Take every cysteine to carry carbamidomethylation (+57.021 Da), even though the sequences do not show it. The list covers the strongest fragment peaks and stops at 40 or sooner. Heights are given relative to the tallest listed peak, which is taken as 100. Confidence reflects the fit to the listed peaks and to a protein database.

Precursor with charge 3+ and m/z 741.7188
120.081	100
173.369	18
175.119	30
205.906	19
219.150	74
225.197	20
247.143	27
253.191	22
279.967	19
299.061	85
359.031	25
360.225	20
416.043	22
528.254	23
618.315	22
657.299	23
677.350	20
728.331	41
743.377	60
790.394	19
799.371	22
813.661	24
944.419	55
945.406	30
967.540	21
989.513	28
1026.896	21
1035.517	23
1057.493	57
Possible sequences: {"FVLLDHLQSILSEAEDHTR": 0.90}
Mods: none | Formula: C98H155N27O32 | Calculated mass: 2222.1331 Da | Error: +0.6 ppm | Matched intensity: 46% | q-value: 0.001 | Protein: Nesprin-1 (SYNE1, Q8NF91) | Position in protein: 2770-2788 | Taxon: Homo sapiens
Marked peaks:
- 175.119: y1
- 528.254: y4
- 657.299: y5
- 728.331: y6
- 944.419: y8
- 1057.493: y9
- 247.143: b2
- 360.225: b3
- 219.150: a2
- 120.081: imm(F)

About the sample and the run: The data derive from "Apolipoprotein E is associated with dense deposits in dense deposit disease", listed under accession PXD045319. Origin (species): Homo sapiens. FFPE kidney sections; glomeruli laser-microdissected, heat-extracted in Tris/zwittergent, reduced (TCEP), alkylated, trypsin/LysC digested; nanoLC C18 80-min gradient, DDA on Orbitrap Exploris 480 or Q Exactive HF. Conditions of this sample: material: laser-microdissected glomeruli (FFPE kidney biopsy). The digestion used trypsin.